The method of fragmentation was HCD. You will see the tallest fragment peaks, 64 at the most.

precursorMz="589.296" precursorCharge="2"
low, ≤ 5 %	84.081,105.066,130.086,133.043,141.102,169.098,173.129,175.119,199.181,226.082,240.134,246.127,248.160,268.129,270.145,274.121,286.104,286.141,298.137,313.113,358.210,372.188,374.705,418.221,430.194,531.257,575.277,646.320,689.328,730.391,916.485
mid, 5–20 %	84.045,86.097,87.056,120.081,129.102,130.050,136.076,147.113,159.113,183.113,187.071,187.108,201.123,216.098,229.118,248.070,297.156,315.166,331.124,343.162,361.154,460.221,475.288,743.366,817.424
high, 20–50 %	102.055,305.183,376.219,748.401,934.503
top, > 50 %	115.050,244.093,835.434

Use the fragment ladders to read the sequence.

Precursor at m/z 589.296 and 2+, hence neutral mass 1176.577 Da.

y series, C-terminal residue first, counted from water plus a proton (19.018):
y1 147.113: +128.095 = K
y2 248.160: +101.047 = T
y3 305.183: +57.023 = G
y4 376.219: +71.036 = A
y5 475.288: +99.069 = V
y7 748.401: +273.113 = possibly C(+57.02) + L/I, or S + W
y8 835.434: +87.033 = S
y9 934.503: +99.069 = V
From the final y ion to the whole peptide (MH+): 243.08 = possibly D + Q, or E + N, or G + W

b series, N-terminal end first, starting from the mass of a proton (1.007):
b(n) 115.050: +114.043 = tentatively N, or G + G
b(n) 244.093: +129.043 = E
b(n) 343.162: +99.069 = V
b(n) 430.194: +87.032 = S

These steps get as far as (114.043 Da)EVS(273.113 Da)VAGTK, leaving the gaps open.

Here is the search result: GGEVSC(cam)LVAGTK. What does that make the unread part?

114.043 Da is GG, whose residues add up to 114.043.
273.113 Da is C(cam)L, whose residues add up to 273.115.
The peptide's calculated mass is 1176.581 Da.

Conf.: 0.99
Explained peaks: 147.113 -> y1, 248.160 -> y2, 305.183 -> y3, 376.219 -> y4, 475.288 -> y5, 748.401 -> y7, 374.705 -> y7++, 835.434 -> y8, 418.221 -> y8++, 934.503 -> y9, 115.050 -> b2, 244.093 -> b3, 343.162 -> b4, 430.194 -> b5, 129.102 -> y1-H2O, 130.086 -> y1-NH3, 358.210 -> y4-H2O, 730.391 -> y7-H2O, 817.424 -> y8-H2O, 916.485 -> y9-H2O, 226.082 -> b3-H2O, 87.056 -> a2, 216.098 -> a3, 315.166 -> a4, 159.113 -> int. VS-CO, 169.098 -> int. VS-H2O, 187.071 -> int. GE, 187.108 -> int. VS, 201.123 -> int. EV-CO, 229.118 -> int. EV, 246.127 -> int. C(cam)L-CO, 248.070 -> int. SC(cam), 268.129 -> int. GEV-H2O, 274.121 -> int. C(cam)L, 286.141 -> int. GEV, 361.154 -> int. SC(cam)L, 460.221 -> int. VSC(cam)L, 84.045 -> immonium E-H2O, 84.081 -> immonium K-NH3, 86.097 -> immonium L/I, 102.055 -> immonium E, 133.043 -> immonium C(cam)